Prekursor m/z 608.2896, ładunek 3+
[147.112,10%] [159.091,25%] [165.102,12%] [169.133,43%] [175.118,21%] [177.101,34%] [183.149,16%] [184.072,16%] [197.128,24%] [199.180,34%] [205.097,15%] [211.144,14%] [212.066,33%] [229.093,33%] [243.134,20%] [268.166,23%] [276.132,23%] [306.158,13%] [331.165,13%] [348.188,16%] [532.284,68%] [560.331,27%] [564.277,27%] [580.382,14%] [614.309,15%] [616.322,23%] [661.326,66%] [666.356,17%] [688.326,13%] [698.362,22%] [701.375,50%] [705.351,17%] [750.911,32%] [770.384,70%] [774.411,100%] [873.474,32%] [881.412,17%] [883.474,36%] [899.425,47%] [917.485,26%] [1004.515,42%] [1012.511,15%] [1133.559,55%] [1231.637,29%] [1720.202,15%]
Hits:
  NNWFQEMVIEGGKDR	confident, 99%
Mods: none
Elemental formula: C79H119N23O25S
Error: +0.1 ppm
Intensity explained: 37%
Cleavages seen: 8 of 14
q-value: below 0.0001
Protein match: U3 small nucleolar RNA-associated protein 4 (UTP4, Q06679)
Neutral mass: 1821.847 Da
Fragment assignments: y7 = 774.411; y5 = 532.284; y6 = 661.326; y10 = 1133.559; y9 = 1004.515; b2-NH3 = 212.066; b2 = 229.093; y8 = 873.474; immonium W = 159.091; y1 = 175.118; y6(2+) = 331.165

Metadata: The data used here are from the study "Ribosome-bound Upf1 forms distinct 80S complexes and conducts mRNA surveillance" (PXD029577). The analysed material came from Saccharomyces cerevisiae. Recorded for this sample: method: Orbitrap Fusion Lumos, C-terminal FLAG tag dataset. Proteins were digested with trypsin.